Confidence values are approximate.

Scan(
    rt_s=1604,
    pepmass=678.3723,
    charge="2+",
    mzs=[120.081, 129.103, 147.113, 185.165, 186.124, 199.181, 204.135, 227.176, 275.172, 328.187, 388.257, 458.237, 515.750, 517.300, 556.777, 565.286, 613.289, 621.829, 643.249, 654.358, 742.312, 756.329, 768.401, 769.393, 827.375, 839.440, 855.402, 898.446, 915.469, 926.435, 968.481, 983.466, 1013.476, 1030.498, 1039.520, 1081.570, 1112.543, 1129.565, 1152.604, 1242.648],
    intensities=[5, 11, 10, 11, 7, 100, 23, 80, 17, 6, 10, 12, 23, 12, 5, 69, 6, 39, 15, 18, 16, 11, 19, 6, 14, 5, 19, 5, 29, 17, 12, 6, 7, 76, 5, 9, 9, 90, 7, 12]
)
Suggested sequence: ILVDFNHELAGK (confidence 99%)
Formula: C62H98N16O18
Mass error: +4.1 ppm
Bonds covered: 11 of 11
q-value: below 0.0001
Protein: peptidylprolyl isomerase (slyD, Q6LZQ2)
Residues: 125-136
Organism: Methanococcus maripaludis
Precursor neutral mass: 1354.730 Da
Stretches of unproven order: none
Peak identities:
mz,ion
120.081,imm. F
129.103,y1-H2O
147.113,y1
186.124,y2-H2O
199.181,a2
204.135,y2
227.176,b2
275.172,y3
328.187,internal LVD
388.257,y4
458.237,y8^2
515.750,y9^2
517.300,y5
556.777,y10-NH3^2
565.286,y10^2
621.829,y11^2
654.358,y6
768.401,y7
839.440,b7
898.446,y8-NH3
915.469,y8
968.481,b8
1013.476,y9-NH3
1030.498,y9
1081.570,b9
1112.543,y10-NH3
1129.565,y10
1152.604,b10
1242.648,y11

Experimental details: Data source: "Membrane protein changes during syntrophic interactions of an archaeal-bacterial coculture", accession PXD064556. Organisms in this study: Nitratidesulfovibrio vulgaris str. Hildenborough and Methanococcus maripaludis S2. The enzyme used for digestion was trypsin. These are HCD spectra acquired on Orbitrap Exploris 480.